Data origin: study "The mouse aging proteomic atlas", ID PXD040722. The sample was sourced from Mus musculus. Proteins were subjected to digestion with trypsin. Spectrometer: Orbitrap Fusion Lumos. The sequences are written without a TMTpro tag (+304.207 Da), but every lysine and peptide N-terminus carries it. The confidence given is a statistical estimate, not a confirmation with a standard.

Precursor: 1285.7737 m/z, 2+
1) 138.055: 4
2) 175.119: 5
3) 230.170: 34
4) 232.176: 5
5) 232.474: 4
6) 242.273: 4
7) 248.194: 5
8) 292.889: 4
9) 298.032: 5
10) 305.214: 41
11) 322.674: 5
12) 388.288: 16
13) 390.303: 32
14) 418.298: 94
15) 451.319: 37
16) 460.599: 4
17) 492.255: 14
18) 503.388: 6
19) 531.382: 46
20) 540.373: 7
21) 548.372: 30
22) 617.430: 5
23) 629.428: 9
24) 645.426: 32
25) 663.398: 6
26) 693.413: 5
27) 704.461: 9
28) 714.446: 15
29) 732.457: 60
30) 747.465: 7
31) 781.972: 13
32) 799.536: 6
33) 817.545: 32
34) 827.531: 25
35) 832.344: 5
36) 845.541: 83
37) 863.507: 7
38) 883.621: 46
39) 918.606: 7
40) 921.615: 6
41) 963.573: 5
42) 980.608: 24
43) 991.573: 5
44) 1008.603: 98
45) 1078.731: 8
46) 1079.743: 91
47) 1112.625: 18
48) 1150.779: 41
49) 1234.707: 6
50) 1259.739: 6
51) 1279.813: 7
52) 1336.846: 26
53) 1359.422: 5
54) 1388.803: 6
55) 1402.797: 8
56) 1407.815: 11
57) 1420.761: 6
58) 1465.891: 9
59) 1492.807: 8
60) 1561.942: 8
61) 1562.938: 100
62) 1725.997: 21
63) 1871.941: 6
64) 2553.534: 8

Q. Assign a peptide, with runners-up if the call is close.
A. LINSLYPEGQ[Deamidated]APVKK, probability 0.99

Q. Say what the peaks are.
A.
305.214: intact tag
390.303: a1
418.298: b1
451.319: y1
503.388: a2
531.382: b2
617.430: a3
629.428: int(PVK)
645.426: b3
704.461: a4
714.446: b4-H2O
732.457: b4
781.972: y9++
817.545: a5
827.531: b5-H2O
845.541: b5
863.507: y10++
883.621: y2
980.608: a6
991.573: b6-NH3
1008.603: b6
1079.743: y4
1150.779: y5
1234.707: b8
1279.813: y6
1336.846: y7
1420.761: b10
1465.891: y8
1562.938: y9
1725.997: y10

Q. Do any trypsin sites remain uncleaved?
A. 1, on the C-terminal side of K14.